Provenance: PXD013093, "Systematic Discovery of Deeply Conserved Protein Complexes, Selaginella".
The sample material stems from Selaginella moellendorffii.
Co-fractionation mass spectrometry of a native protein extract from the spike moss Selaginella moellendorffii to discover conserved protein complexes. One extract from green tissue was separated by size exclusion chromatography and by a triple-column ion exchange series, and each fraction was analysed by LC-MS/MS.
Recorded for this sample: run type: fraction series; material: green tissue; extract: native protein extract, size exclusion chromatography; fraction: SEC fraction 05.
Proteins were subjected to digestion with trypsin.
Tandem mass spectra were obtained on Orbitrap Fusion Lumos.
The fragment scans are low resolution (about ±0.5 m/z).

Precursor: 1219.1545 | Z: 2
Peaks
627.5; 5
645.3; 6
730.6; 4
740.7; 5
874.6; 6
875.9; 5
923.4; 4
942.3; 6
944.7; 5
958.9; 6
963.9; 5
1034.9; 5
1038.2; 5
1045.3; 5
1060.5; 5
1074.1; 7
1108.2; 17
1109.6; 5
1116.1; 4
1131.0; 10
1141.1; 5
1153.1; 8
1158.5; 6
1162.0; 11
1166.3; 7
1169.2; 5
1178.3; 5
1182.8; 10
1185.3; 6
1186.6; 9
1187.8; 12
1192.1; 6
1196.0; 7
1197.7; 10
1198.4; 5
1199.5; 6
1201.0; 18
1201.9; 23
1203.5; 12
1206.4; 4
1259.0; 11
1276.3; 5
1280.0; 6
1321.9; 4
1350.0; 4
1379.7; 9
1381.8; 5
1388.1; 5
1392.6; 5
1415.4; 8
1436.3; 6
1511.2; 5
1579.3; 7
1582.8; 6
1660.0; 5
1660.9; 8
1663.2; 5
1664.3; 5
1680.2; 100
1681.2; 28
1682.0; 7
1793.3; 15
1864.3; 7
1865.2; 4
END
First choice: LPTYVALPFGVFEEVLSNSINK (highly likely)
Formula: C115H177N25O33; Theoretical neutral mass: 2436.2941 Da; Precursor error: +0.2 ppm; Bonds covered: 5 of 21; Protein's organism: Selaginella moellendorffii
Marked peaks:
1680.2,y15+
1681.2,y15+ M+1
1793.3,y16+
1131.0,a11+
1864.3,y17+
1280.0,y11+
874.6,y8+
627.5,b6-H2O+
740.7,b7-H2O+
1865.2,y17+ M+1
730.6,a7+